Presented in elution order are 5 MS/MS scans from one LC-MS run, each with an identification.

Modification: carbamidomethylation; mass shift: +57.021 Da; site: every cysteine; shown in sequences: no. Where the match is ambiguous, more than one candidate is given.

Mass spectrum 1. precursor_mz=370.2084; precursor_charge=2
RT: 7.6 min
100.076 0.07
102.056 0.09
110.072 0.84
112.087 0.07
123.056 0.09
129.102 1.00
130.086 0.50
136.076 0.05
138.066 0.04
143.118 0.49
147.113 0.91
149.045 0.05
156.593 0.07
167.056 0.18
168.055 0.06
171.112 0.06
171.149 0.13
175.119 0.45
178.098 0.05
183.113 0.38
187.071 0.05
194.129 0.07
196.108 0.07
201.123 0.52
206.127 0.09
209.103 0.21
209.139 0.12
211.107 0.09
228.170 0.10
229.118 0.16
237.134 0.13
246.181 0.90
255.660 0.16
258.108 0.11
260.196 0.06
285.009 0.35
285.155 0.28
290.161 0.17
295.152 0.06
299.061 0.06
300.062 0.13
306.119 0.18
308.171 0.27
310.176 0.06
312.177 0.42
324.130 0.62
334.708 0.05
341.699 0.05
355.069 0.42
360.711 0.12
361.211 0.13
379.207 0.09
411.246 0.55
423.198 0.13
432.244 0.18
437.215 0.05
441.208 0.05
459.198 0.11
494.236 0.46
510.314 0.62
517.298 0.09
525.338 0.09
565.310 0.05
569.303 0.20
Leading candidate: GLHADVK
Reliability: 0.99
PTMs: none
Molecular formula: C32H54N10O10
Monoisotopic mass: 738.4024 Da
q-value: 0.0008
Measured neutral mass: 738.402 Da
Marked peaks:
100.076 0.07 [none]
102.056 0.09 [none]
110.072 0.84 [imm(H)]
112.087 0.07 [none]
123.056 0.09 [none]
129.102 1.00 [y1-H2O]
130.086 0.50 [y1-NH3]
136.076 0.05 [none]
138.066 0.04 [none]
143.118 0.49 [a2]
147.113 0.91 [y1]
149.045 0.05 [none]
156.593 0.07 [none]
167.056 0.18 [none]
168.055 0.06 [none]
171.112 0.06 [b2]
171.149 0.13 [none]
175.119 0.45 [none]
178.098 0.05 [none]
183.113 0.38 [none]
187.071 0.05 [none]
194.129 0.07 [none]
196.108 0.07 [none]
201.123 0.52 [none]
206.127 0.09 [none]
209.103 0.21 [none]
209.139 0.12 [none]
211.107 0.09 [none]
228.170 0.10 [y2-H2O]
229.118 0.16 [none]
237.134 0.13 [none]
246.181 0.90 [y2]
255.660 0.16 [none]
258.108 0.11 [none]
260.196 0.06 [none]
285.009 0.35 [none]
285.155 0.28 [y5(2+)]
290.161 0.17 [b3-H2O]
295.152 0.06 [none]
299.061 0.06 [none]
300.062 0.13 [none]
306.119 0.18 [none]
308.171 0.27 [b3]
310.176 0.06 [none]
312.177 0.42 [none]
324.130 0.62 [internal HAD]
334.708 0.05 [none]
341.699 0.05 [y6(2+)]
355.069 0.42 [none]
360.711 0.12 [none]
361.211 0.13 [y3]
379.207 0.09 [b4]
411.246 0.55 [none]
423.198 0.13 [internal HADV]
432.244 0.18 [y4]
437.215 0.05 [internal LHAD]
441.208 0.05 [none]
459.198 0.11 [none]
494.236 0.46 [b5]
510.314 0.62 [none]
517.298 0.09 [none]
525.338 0.09 [none]
565.310 0.05 [none]
569.303 0.20 [y5]

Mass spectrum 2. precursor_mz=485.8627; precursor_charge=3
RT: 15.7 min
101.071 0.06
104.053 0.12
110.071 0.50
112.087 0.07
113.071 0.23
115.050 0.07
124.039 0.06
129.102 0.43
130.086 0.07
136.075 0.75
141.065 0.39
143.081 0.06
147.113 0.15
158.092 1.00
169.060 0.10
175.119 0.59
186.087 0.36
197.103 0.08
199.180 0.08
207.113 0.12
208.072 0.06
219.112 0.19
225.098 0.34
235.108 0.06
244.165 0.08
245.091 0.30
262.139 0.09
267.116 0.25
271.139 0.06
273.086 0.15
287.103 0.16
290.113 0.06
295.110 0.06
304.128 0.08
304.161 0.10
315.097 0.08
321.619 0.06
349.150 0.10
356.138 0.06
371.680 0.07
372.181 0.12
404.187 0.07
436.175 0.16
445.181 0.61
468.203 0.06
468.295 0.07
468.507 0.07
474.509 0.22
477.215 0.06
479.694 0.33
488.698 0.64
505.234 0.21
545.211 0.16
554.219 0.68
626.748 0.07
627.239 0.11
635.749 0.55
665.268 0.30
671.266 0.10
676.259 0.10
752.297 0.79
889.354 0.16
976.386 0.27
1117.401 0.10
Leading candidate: NAYMSHSCTNDR
Reliability: 0.99
PTMs: only the fixed ones
Molecular formula: C56H86N20O22S2
Monoisotopic mass: 1454.5667 Da
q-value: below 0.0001
Protein: glucan 1,3-beta-glucosidase (MARPO_0075s0023, A0A2R6WM16)
Measured neutral mass: 1454.566 Da
Marked peaks:
101.071 0.06 [none]
104.053 0.12 [imm(M)]
110.071 0.50 [imm(H)]
112.087 0.07 [imm(R-NH3)]
113.071 0.23 [none]
115.050 0.07 [none]
124.039 0.06 [none]
129.102 0.43 [none]
130.086 0.07 [none]
136.075 0.75 [imm(Y)]
141.065 0.39 [none]
143.081 0.06 [none]
147.113 0.15 [none]
158.092 1.00 [a2]
169.060 0.10 [b2-NH3]
175.119 0.59 [y1]
186.087 0.36 [b2]
197.103 0.08 [internal SH-CO]
199.180 0.08 [none]
207.113 0.12 [internal AY-CO]
208.072 0.06 [none]
219.112 0.19 [none]
225.098 0.34 [internal SH]
235.108 0.06 [internal AY]
244.165 0.08 [none]
245.091 0.30 [none]
262.139 0.09 [none]
267.116 0.25 [internal YM-CO]
271.139 0.06 [none]
273.086 0.15 [none]
287.103 0.16 [none]
290.113 0.06 [none]
295.110 0.06 [internal YM]
304.128 0.08 [none]
304.161 0.10 [none]
315.097 0.08 [none]
321.619 0.06 [none]
349.150 0.10 [b3]
356.138 0.06 [internal MSH]
371.680 0.07 [none]
372.181 0.12 [none]
404.187 0.07 [y3]
436.175 0.16 [y7-H2O(2+)]
445.181 0.61 [y7(2+)]
468.203 0.06 [none]
468.295 0.07 [none]
468.507 0.07 [none]
474.509 0.22 [none]
477.215 0.06 [none]
479.694 0.33 [y8-H2O(2+)]
488.698 0.64 [y8(2+)]
505.234 0.21 [y4]
545.211 0.16 [y9-H2O(2+)]
554.219 0.68 [y9(2+)]
626.748 0.07 [y10-H2O(2+)]
627.239 0.11 [y10-NH3(2+)]
635.749 0.55 [y10(2+)]
665.268 0.30 [y5]
671.266 0.10 [y11(2+)]
676.259 0.10 [none]
752.297 0.79 [y6]
889.354 0.16 [y7]
976.386 0.27 [y8]
1117.401 0.10 [none]

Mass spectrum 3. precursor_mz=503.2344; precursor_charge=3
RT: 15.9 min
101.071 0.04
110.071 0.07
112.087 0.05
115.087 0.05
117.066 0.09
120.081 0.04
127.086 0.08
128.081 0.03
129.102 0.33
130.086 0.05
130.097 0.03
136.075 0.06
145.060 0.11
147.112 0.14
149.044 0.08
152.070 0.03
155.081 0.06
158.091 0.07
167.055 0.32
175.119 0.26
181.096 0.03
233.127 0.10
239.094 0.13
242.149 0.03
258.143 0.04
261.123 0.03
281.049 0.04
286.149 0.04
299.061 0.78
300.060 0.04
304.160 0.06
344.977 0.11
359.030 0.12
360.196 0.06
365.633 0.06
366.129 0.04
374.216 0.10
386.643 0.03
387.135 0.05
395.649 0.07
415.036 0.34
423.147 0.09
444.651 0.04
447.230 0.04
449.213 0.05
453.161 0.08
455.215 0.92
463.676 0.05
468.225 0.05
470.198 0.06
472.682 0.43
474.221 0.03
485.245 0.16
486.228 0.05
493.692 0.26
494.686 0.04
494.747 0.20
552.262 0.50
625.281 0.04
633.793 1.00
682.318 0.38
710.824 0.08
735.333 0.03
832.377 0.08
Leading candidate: SGPYDRPSGGSSGGAR
Reliability: 0.99
PTMs: none
Molecular formula: C60H94N22O24
Monoisotopic mass: 1506.6811 Da
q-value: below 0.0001
Measured neutral mass: 1506.681 Da
Marked peaks:
101.071 0.04 [none]
110.071 0.07 [none]
112.087 0.05 [imm(R-NH3)]
115.087 0.05 [none]
117.066 0.09 [a2]
120.081 0.04 [none]
127.086 0.08 [none]
128.081 0.03 [none]
129.102 0.33 [none]
130.086 0.05 [none]
130.097 0.03 [none]
136.075 0.06 [imm(Y)]
145.060 0.11 [b2]
147.112 0.14 [none]
149.044 0.08 [none]
152.070 0.03 [none]
155.081 0.06 [none]
158.091 0.07 [y1-NH3]
167.055 0.32 [none]
175.119 0.26 [y1]
181.096 0.03 [none]
233.127 0.10 [none]
239.094 0.13 [none]
242.149 0.03 [none]
258.143 0.04 [none]
261.123 0.03 [none]
281.049 0.04 [none]
286.149 0.04 [y3-NH3]
299.061 0.78 [none]
300.060 0.04 [none]
304.160 0.06 [none]
344.977 0.11 [none]
359.030 0.12 [none]
360.196 0.06 [y4]
365.633 0.06 [none]
366.129 0.04 [none]
374.216 0.10 [none]
386.643 0.03 [none]
387.135 0.05 [none]
395.649 0.07 [none]
415.036 0.34 [none]
423.147 0.09 [none]
444.651 0.04 [none]
447.230 0.04 [y5]
449.213 0.05 [none]
453.161 0.08 [none]
455.215 0.92 [y14(3+)]
463.676 0.05 [none]
468.225 0.05 [none]
470.198 0.06 [none]
472.682 0.43 [none]
474.221 0.03 [y15(3+)]
485.245 0.16 [none]
486.228 0.05 [y11-NH3(2+)]
493.692 0.26 [none]
494.686 0.04 [none]
494.747 0.20 [y11(2+)]
552.262 0.50 [y12(2+)]
625.281 0.04 [y13-NH3(2+)]
633.793 1.00 [y13(2+)]
682.318 0.38 [y14(2+)]
710.824 0.08 [y15(2+)]
735.333 0.03 [y9]
832.377 0.08 [y10]

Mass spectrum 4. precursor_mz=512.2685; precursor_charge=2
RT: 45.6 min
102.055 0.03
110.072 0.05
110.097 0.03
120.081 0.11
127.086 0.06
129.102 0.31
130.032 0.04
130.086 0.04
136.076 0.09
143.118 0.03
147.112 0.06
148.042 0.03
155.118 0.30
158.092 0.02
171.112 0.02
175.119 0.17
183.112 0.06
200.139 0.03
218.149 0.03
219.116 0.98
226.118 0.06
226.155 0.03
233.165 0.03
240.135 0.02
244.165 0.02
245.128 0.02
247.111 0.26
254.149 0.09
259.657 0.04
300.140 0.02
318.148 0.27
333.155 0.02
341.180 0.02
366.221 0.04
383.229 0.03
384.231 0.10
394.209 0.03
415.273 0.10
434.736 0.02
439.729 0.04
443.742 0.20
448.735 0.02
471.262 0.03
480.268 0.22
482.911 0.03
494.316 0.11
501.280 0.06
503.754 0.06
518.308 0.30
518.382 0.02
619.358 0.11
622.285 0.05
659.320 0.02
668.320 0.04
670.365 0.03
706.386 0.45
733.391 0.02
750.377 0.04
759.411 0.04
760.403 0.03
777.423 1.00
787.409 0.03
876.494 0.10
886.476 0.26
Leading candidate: M(ox)VASTPFVR
Reliability: 0.99
PTMs: oxidation on M1
Molecular formula: C45H74N12O13S
Monoisotopic mass: 1022.5219 Da
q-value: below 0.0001
Measured neutral mass: 1022.522 Da
Marked peaks:
102.055 0.03 [none]
110.072 0.05 [none]
110.097 0.03 [none]
120.081 0.11 [imm(F)]
127.086 0.06 [none]
129.102 0.31 [none]
130.032 0.04 [none]
130.086 0.04 [none]
136.076 0.09 [none]
143.118 0.03 [internal VA-CO]
147.112 0.06 [none]
148.042 0.03 [none]
155.118 0.30 [none]
158.092 0.02 [y1-NH3]
171.112 0.02 [internal VA]
175.119 0.17 [y1]
183.112 0.06 [b2-CH4SO]
200.139 0.03 [none]
218.149 0.03 [none]
219.116 0.98 [a2]
226.118 0.06 [none]
226.155 0.03 [none]
233.165 0.03 [none]
240.135 0.02 [none]
244.165 0.02 [none]
245.128 0.02 [internal PF]
247.111 0.26 [b2]
254.149 0.09 [b3-CH4SO]
259.657 0.04 [y4(2+)]
300.140 0.02 [b3-H2O]
318.148 0.27 [b3]
333.155 0.02 [none]
341.180 0.02 [b4-CH4SO]
366.221 0.04 [none]
383.229 0.03 [none]
384.231 0.10 [none]
394.209 0.03 [none]
415.273 0.10 [none]
434.736 0.02 [none]
439.729 0.04 [none]
443.742 0.20 [none]
448.735 0.02 [none]
471.262 0.03 [none]
480.268 0.22 [precursor-CH4SO(2+)]
482.911 0.03 [none]
494.316 0.11 [none]
501.280 0.06 [y4-NH3]
503.754 0.06 [precursor-NH3(2+)]
518.308 0.30 [y4]
518.382 0.02 [none]
619.358 0.11 [y5]
622.285 0.05 [none]
659.320 0.02 [none]
668.320 0.04 [none]
670.365 0.03 [none]
706.386 0.45 [y6]
733.391 0.02 [none]
750.377 0.04 [none]
759.411 0.04 [y7-H2O]
760.403 0.03 [y7-NH3]
777.423 1.00 [y7]
787.409 0.03 [none]
876.494 0.10 [y8]
886.476 0.26 [none]

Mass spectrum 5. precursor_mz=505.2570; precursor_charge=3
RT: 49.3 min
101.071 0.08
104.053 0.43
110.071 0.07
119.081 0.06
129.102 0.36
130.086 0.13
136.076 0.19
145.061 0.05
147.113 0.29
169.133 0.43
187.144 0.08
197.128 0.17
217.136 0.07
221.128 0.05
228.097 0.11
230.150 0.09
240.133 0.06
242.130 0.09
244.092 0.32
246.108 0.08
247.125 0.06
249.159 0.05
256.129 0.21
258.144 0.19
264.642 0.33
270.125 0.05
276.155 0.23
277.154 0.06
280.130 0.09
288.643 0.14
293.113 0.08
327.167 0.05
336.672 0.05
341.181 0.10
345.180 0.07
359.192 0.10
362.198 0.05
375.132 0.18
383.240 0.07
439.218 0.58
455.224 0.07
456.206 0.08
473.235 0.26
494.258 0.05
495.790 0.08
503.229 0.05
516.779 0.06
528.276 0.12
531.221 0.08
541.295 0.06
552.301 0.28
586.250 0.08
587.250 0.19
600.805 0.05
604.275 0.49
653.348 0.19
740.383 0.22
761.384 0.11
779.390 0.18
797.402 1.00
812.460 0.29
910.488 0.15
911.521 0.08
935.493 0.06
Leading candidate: TKDQMLGSTLYEK
Reliability: 0.99
PTMs: none
Molecular formula: C65H108N16O23S
Monoisotopic mass: 1512.7494 Da
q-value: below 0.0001
Measured neutral mass: 1512.749 Da
Marked peaks:
101.071 0.08 [imm(Q)]
104.053 0.43 [imm(M)]
110.071 0.07 [none]
119.081 0.06 [none]
129.102 0.36 [y1-H2O]
130.086 0.13 [y1-NH3]
136.076 0.19 [imm(Y)]
145.061 0.05 [internal GS]
147.113 0.29 [y1]
169.133 0.43 [none]
187.144 0.08 [none]
197.128 0.17 [none]
217.136 0.07 [none]
221.128 0.05 [none]
228.097 0.11 [internal GST-H2O]
230.150 0.09 [b2]
240.133 0.06 [none]
242.130 0.09 [none]
244.092 0.32 [internal DQ]
246.108 0.08 [internal GST]
247.125 0.06 [none]
249.159 0.05 [internal LY-CO]
256.129 0.21 [none]
258.144 0.19 [y2-H2O]
264.642 0.33 [none]
270.125 0.05 [none]
276.155 0.23 [y2]
277.154 0.06 [internal LY]
280.130 0.09 [none]
288.643 0.14 [none]
293.113 0.08 [internal YE]
327.167 0.05 [b3-H2O]
336.672 0.05 [none]
341.181 0.10 [none]
345.180 0.07 [b3]
359.192 0.10 [internal LGST]
362.198 0.05 [none]
375.132 0.18 [internal DQM]
383.240 0.07 [none]
439.218 0.58 [y3]
455.224 0.07 [b4-H2O]
456.206 0.08 [b4-NH3]
473.235 0.26 [b4]
494.258 0.05 [none]
495.790 0.08 [none]
503.229 0.05 [internal KDQM]
516.779 0.06 [none]
528.276 0.12 [none]
531.221 0.08 [none]
541.295 0.06 [none]
552.301 0.28 [y4]
586.250 0.08 [none]
587.250 0.19 [b5-NH3]
600.805 0.05 [none]
604.275 0.49 [b5]
653.348 0.19 [y5]
740.383 0.22 [y6]
761.384 0.11 [none]
779.390 0.18 [y7-H2O]
797.402 1.00 [y7]
812.460 0.29 [none]
910.488 0.15 [y8]
911.521 0.08 [none]
935.493 0.06 [none]

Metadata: Derived from Marchantia polymorpha. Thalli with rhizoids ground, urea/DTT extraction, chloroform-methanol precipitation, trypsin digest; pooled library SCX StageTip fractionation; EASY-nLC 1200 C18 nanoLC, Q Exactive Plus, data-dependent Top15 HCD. Sample conditions: run type: fraction series; material: thallus with rhizoids; pooled conditions: Tak-1, Tak-2, Mpfer-1, Mpmri-1; extract: strong cation exchange fractionation; fraction: SCX fraction 8. Digestion protease: trypsin. MS instrument: Q Exactive Plus | fragmentation: HCD.